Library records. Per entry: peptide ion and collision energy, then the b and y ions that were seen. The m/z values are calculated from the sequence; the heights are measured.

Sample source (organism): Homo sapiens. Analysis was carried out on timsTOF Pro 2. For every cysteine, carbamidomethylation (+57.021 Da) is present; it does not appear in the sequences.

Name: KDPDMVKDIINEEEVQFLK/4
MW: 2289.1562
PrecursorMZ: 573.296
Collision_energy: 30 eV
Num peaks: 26
244.129 37 b(2)
343.663 86 b(6)(2+)
407.265 68 y(3)
456.209 35 b(4)
465.223 74 b(8)(2+)
521.766 85 b(9)(2+)
535.324 86 y(4)
568.285 71 y(9)(2+)
578.308 38 b(10)(2+)
587.249 46 b(5)
634.392 83 y(5)
635.329 47 b(11)(2+)
686.318 55 b(6)
699.850 100 b(12)(2+)
763.435 42 y(6)
764.372 92 b(13)(2+)
814.413 44 b(7)
828.893 39 b(14)(2+)
878.427 40 b(15)(2+)
892.477 72 y(7)
929.440 20 b(8)
1021.520 82 y(8)
1042.524 57 b(9)
1072.533 51 b(18)(2+)
1135.563 42 y(9)
1155.608 19 b(10)

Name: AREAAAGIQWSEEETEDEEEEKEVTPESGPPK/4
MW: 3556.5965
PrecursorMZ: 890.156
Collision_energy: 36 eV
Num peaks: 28
370.706 74 b(8)(2+)
527.775 58 b(10)(2+)
570.299 16 b(6)
571.291 100 b(11)(2+)
627.321 84 b(7)
635.812 58 b(12)(2+)
700.334 61 b(13)(2+)
711.367 36 y(7)
713.857 52 y(13)(2+)
740.405 16 b(8)
764.855 46 b(14)(2+)
812.415 23 y(8)
815.379 39 b(15)(2+)
868.464 66 b(9)
900.413 54 y(16)(2+)
911.483 23 y(9)
937.414 57 b(17)(2+)
964.934 47 y(17)(2+)
1015.458 50 y(18)(2+)
1054.543 44 b(10)
1079.979 54 y(19)(2+)
1141.575 39 b(11)
1144.500 37 y(20)(2+)
1209.022 43 y(21)(2+)
1252.538 66 y(22)(2+)
1270.617 32 b(12)
1345.577 33 y(23)(2+)
1580.689 4 b(28)(2+)

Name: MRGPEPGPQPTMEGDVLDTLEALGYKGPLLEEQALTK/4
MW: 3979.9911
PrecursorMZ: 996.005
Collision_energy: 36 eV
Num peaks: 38
475.729 100 b(9)(2+)
524.256 72 b(10)(2+)
560.340 44 y(5)
571.266 68 b(5)
571.327 61 y(10)(2+)
574.779 99 b(11)(2+)
640.300 86 b(12)(2+)
689.383 38 y(6)
704.821 99 b(13)(2+)
725.340 55 b(7)
733.332 61 b(14)(2+)
745.417 70 y(13)(2+)
773.927 57 y(14)(2+)
790.845 68 b(15)(2+)
818.425 82 y(7)
822.393 7 b(8)
830.469 20 y(15)(2+)
840.379 68 b(16)(2+)
865.988 23 y(16)(2+)
896.921 82 b(17)(2+)
930.509 58 y(17)(2+)
950.451 61 b(9)
954.435 98 b(18)(2+)
1037.575 61 y(19)(2+)
1061.501 27 b(20)(2+)
1095.089 70 y(20)(2+)
1126.022 39 b(21)(2+)
1148.552 40 b(11)
1151.631 61 y(21)(2+)
1161.541 52 b(22)(2+)
1201.165 66 y(22)(2+)
1218.083 49 b(23)(2+)
1258.678 65 y(23)(2+)
1287.189 82 y(24)(2+)
1328.125 54 b(25)(2+)
1351.710 20 y(25)(2+)
1417.231 46 y(26)(2+)
1516.281 53 y(28)(2+)

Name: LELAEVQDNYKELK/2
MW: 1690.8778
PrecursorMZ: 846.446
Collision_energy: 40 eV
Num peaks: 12
356.218 83 b(3)
389.239 33 y(3)
427.255 42 b(4)
556.298 100 b(5)
655.366 60 b(6)
783.425 92 b(7)
794.441 73 y(6)
1012.495 8 b(9)
1037.526 91 y(8)
1136.595 38 y(9)
1175.558 56 b(10)
1303.653 80 b(11)

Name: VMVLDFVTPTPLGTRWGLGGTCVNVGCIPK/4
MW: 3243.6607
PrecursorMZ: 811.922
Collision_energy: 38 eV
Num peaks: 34
231.116 57 b(2)
244.166 66 y(2)
330.185 42 b(3)
357.250 52 y(3)
517.280 37 y(4)
523.760 94 y(9)(2+)
558.296 57 b(5)
574.284 52 y(10)(2+)
574.302 61 y(5)
673.370 36 y(6)
705.364 30 b(6)
716.358 76 y(14)(2+)
787.413 41 y(7)
804.432 60 b(7)
814.447 96 b(15)(2+)
886.482 32 y(8)
905.480 47 b(8)
907.487 12 b(16)(2+)
935.998 58 b(17)(2+)
966.483 68 y(18)(2+)
992.540 34 b(18)(2+)
1002.533 34 b(9)
1023.025 60 y(19)(2+)
1046.512 51 y(9)
1071.551 44 y(20)(2+)
1100.085 70 b(21)(2+)
1147.560 30 y(10)
1170.601 100 y(22)(2+)
1180.100 39 b(22)(2+)
1221.125 40 y(23)(2+)
1229.635 30 b(23)(2+)
1261.603 27 y(12)
1364.701 34 b(26)(2+)
1401.707 28 y(26)(2+)

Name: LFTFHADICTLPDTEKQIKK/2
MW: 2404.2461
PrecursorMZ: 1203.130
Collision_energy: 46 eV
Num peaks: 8
644.445 58 y(5)
646.335 100 b(5)
717.372 43 b(6)
832.399 43 b(7)
1086.615 30 y(9)
1105.514 73 b(9)
1319.645 29 b(11)
1460.778 16 y(12)

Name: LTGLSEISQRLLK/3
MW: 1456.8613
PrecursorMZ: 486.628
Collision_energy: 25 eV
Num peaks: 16
429.282 54 y(7)(2+)
493.803 61 y(8)(2+)
537.319 58 y(9)(2+)
543.301 66 b(10)(2+)
593.861 100 y(10)(2+)
599.843 62 b(11)(2+)
601.319 23 b(6)
622.372 58 y(11)(2+)
657.441 25 y(5)
672.896 56 y(12)(2+)
744.473 62 y(6)
857.557 51 y(7)
986.599 48 y(8)
1073.631 22 y(9)
1085.595 48 b(10)
1198.679 23 b(11)

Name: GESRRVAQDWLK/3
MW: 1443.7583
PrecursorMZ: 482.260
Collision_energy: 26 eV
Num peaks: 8
343.191 47 b(6)(2+)
446.276 16 y(3)
500.252 100 b(9)(2+)
561.303 28 y(4)
593.292 29 b(10)(2+)
649.834 38 b(11)(2+)
756.411 17 b(7)
884.470 25 b(8)

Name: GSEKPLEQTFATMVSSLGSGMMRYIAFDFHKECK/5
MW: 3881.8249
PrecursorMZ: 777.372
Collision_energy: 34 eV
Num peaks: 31
307.143 60 y(2)
371.193 100 b(7)(2+)
424.708 67 y(6)(2+)
485.746 71 b(9)(2+)
499.251 42 b(5)
555.755 20 y(8)(2+)
591.274 50 y(9)(2+)
594.798 66 b(11)(2+)
612.335 75 b(6)
645.322 43 b(12)(2+)
741.378 43 b(7)
803.893 49 b(15)(2+)
807.398 51 y(12)(2+)
848.408 70 y(6)
869.436 29 b(8)
903.951 85 b(17)(2+)
932.461 51 b(18)(2+)
963.435 31 y(7)
966.950 46 y(15)(2+)
970.484 40 b(9)
1010.466 63 y(16)(2+)
1038.976 56 y(17)(2+)
1095.518 27 y(18)(2+)
1110.504 37 y(8)
1139.034 28 y(19)(2+)
1181.541 22 y(9)
1182.550 40 y(20)(2+)
1188.589 36 b(11)
1289.637 13 b(12)
1294.625 40 y(10)
1348.129 31 y(23)(2+)

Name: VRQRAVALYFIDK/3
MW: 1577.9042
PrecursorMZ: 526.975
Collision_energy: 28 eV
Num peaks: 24
262.140 28 y(2)
270.672 12 b(4)(2+)
355.725 8 b(6)(2+)
375.224 13 y(3)
384.235 4 b(3)
391.243 15 b(7)(2+)
435.242 13 y(7)(2+)
447.785 9 b(8)(2+)
522.292 7 y(4)
529.317 26 b(9)(2+)
598.345 7 y(10)(2+)
602.851 100 b(10)(2+)
659.393 43 b(11)(2+)
662.375 15 y(11)(2+)
685.356 9 y(5)
716.907 62 b(12)(2+)
740.425 14 y(12)(2+)
798.440 10 y(6)
869.477 7 y(7)
894.563 5 b(8)
968.545 5 y(8)
1039.582 8 y(9)
1057.626 5 b(9)
1204.695 9 b(10)

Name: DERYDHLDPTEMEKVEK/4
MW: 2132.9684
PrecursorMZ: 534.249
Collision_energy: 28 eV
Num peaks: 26
276.155 27 y(2)
375.224 64 y(3)
382.205 40 y(6)(2+)
401.178 14 b(3)
408.667 100 b(6)(2+)
465.209 51 b(7)(2+)
497.250 50 y(8)(2+)
503.319 23 y(4)
522.723 76 b(8)(2+)
545.776 74 y(9)(2+)
603.290 38 y(10)(2+)
621.773 40 b(10)(2+)
632.361 37 y(5)
659.832 29 y(11)(2+)
679.268 48 b(5)
686.294 83 b(11)(2+)
751.814 41 b(12)(2+)
763.402 39 y(6)
816.327 26 b(6)
816.336 66 b(13)(2+)
880.383 3 b(14)(2+)
892.444 53 y(7)
929.411 17 b(7)
993.492 16 y(8)
1044.438 34 b(8)
1502.622 15 b(12)